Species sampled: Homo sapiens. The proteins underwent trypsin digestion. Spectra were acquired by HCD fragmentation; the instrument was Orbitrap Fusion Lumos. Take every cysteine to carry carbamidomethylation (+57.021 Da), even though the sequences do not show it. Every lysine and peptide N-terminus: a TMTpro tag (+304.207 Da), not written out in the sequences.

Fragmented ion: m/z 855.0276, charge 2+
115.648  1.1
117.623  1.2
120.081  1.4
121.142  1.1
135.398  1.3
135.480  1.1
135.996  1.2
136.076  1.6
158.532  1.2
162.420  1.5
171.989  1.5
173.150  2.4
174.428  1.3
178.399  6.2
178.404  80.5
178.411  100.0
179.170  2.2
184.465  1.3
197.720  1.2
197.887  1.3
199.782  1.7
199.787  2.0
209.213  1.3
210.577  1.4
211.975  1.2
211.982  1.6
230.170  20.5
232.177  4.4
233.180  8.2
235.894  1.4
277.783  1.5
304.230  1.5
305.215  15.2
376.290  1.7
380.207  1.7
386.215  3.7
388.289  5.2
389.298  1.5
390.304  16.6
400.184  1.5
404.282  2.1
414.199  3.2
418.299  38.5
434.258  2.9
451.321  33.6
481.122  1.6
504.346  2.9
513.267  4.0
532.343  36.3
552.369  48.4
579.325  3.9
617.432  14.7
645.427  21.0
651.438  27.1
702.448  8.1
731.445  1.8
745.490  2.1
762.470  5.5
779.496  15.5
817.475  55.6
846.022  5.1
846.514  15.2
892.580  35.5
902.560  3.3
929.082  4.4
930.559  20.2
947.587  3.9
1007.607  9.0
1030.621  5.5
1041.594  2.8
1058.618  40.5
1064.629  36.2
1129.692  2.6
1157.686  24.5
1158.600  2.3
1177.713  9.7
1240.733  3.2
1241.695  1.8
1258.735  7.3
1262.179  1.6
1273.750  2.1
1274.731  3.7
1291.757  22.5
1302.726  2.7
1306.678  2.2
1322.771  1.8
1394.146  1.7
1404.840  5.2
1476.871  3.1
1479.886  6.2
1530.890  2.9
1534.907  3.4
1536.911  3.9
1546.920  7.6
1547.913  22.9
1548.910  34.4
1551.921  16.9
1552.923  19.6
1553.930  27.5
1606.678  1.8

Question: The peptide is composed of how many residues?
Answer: Residues: 10.

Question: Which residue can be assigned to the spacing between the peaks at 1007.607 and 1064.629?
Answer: The gap comes to 57.022. The residue that fits is glycine (G), residue mass 57.021.

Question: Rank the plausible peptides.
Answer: LNIGDLQVTK (confident)

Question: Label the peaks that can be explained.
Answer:
ion	m/z
tag ion	305.215
a1	390.304
int. NIGD	400.184
int. GDLQ	414.199
b1	418.299
y1	451.321
a2	504.346
b2	532.343
y2	552.369
a3	617.432
b3	645.427
y3	651.438
b4	702.448
y4-17	762.470
y4	779.496
b5	817.475
precursor-18(2+)	846.022
precursor-17(2+)	846.514
y5	892.580
a6	902.560
b6	930.559
y6	1007.607
a7	1030.621
b7-17	1041.594
b7	1058.618
y7	1064.629
a8	1129.692
b8	1157.686
y8	1177.713
b9-18	1240.733
b9	1258.735
y9-18	1273.750
y9-17	1274.731
y9	1291.757

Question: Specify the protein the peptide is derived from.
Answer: 26S proteasome non-ATPase regulatory subunit 13 (PSMD13, Q9UNM6), residues 123 to 132.

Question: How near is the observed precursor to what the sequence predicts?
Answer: +1.5 ppm, based on a calculated m/z of 855.0263.

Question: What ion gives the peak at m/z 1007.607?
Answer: The peak at m/z 1007.607 is the ion y6, which here means the last 6 residues (DLQVTK), charge 1+.

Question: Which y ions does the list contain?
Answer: y1, y2, y3, y4, y5, y6, y7, y8 and y9.